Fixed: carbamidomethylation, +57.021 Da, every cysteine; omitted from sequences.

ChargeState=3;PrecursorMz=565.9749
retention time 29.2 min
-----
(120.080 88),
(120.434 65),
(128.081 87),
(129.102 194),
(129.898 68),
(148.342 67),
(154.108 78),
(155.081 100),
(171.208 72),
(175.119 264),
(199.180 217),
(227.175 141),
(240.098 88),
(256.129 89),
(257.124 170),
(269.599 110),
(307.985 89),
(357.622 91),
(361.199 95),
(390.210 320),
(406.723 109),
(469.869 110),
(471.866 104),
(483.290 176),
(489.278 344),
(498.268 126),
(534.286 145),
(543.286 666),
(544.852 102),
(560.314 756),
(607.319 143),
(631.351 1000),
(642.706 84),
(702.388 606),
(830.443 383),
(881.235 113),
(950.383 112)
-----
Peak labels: y1 +R at 175.119, y3 +SQ at 390.210, y4 +V at 489.278, y5 +A at 560.314, y6 +A at 631.351, y7 +A at 702.388, y8 +Q at 830.443, y12(2+) at 607.319, b2 +LL at 227.175, b4 +QQ at 483.290, y5-NH3 at 543.286, y8-H2O(2+) at 406.723, a2 at 199.180, internal GP at 155.081, internal GPT at 256.129, internal QQ at 257.124
Call: LLQQGPTQQAAAVSQR
ID confidence: very strong, 99%
Modified residues: none
Monoisotopic mass: 1694.9064 Da
Precursor mass error: -2.1 ppm
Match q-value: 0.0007

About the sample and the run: Protease for the digest: trypsin. The peptides were measured on Orbitrap Fusion.